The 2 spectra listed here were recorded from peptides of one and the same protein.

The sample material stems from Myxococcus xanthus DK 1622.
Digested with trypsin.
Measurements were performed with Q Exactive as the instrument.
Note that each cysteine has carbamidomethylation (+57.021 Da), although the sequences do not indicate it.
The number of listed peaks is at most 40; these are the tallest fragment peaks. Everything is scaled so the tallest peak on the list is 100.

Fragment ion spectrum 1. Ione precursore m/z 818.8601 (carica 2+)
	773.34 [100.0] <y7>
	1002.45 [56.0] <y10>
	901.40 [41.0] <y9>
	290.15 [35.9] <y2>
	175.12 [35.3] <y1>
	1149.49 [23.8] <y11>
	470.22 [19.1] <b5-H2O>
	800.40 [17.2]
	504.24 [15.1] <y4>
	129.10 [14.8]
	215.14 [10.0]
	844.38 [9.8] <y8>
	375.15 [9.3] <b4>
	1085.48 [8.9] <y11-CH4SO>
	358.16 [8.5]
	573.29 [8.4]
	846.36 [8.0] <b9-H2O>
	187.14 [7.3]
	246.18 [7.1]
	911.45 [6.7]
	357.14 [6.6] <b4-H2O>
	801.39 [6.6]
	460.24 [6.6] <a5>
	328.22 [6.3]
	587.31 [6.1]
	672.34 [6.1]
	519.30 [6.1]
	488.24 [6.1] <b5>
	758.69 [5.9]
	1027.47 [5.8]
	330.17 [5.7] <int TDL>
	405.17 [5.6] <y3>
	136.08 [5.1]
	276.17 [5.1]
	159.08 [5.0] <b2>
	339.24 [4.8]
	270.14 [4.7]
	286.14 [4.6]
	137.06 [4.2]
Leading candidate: TGTDLM(ox)TGAPGDVDDR (very high, 99%)

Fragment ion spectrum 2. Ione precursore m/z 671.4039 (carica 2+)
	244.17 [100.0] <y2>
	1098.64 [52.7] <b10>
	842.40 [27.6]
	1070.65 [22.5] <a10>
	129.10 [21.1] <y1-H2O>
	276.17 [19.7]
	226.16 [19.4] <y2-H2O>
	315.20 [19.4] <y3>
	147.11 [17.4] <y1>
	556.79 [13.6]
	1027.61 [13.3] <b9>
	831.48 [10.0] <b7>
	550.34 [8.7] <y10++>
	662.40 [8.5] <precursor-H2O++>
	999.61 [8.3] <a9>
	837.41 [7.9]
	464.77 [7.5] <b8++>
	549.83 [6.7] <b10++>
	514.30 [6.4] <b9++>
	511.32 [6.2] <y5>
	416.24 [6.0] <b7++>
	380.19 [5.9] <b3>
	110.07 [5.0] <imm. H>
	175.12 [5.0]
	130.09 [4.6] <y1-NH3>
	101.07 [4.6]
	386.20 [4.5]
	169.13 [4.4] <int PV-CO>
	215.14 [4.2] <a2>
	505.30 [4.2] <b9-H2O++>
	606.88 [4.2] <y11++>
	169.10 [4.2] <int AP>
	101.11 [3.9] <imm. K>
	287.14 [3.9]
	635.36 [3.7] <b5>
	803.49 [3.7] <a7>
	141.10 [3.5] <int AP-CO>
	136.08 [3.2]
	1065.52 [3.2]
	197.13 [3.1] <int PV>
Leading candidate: EIHVRPVPVAPK (very high, 99%)

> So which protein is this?
Aspartate--tRNA(Asp/Asn) ligase (aspS, Q1D3C3).

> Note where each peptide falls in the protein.
TGTDLMTGAPGDVDDR (575-590), EIHVRPVPVAPK (594-605).

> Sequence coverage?
They cover 28 of 606 residues (5%).